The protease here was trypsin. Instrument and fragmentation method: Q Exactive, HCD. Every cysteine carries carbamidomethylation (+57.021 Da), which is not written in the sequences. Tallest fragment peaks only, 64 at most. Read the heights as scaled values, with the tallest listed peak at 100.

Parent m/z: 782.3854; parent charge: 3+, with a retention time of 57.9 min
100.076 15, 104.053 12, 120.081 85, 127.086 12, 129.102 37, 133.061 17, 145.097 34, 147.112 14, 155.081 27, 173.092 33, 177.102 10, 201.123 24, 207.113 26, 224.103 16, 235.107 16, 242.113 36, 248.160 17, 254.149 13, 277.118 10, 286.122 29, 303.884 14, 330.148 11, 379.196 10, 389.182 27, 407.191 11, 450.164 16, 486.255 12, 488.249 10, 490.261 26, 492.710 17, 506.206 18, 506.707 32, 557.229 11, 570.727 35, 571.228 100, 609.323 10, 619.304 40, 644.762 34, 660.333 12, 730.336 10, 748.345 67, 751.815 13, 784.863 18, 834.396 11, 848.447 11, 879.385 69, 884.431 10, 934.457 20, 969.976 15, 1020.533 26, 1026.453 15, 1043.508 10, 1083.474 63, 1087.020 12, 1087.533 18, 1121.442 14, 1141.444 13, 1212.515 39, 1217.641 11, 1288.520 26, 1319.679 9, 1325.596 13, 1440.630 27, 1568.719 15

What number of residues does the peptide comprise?
Number of residues: 21.

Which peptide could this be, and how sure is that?
ATSFATVVKDIEGFMEENQTK
Certainty: near certain
Alternative assignments: none

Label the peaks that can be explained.
M immonium	104.05
F immonium	120.08
y1-H2O+	129.10
a2+	145.10
y1+	147.11
b2-H2O+	155.08
b2+	173.09
int(TV)	201.12
int(SF-CO)	207.11
int(SF)	235.11
b3-H2O+	242.11
y2+	248.16
a4+	379.20
b4-H2O+	389.18
b4+	407.19
int(KDIE)	486.26
y4+	490.26
y5+	619.30
y6-H2O+	730.34
y6+	748.35
y13++	784.86
y14++	834.40
y7+	879.39
y16++	934.46
y17++	969.98
b10+	1020.53
y8+	1026.45
y18++	1043.51
y9+	1083.47
y19++	1087.02
y10+	1212.52
b13+	1319.68
y11+	1325.60
y12+	1440.63
y13+	1568.72

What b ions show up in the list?
b2, b4, b10 and b13.

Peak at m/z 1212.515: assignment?
The ion y10+ accounts for m/z 1212.515: the last 10 residues (EGFMEENQTK), charge 1+.

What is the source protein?
Microtubule-actin cross-linking factor 1, isoforms 1/2/3/4/5 (MACF1, Q9UPN3), residues 3670 to 3690.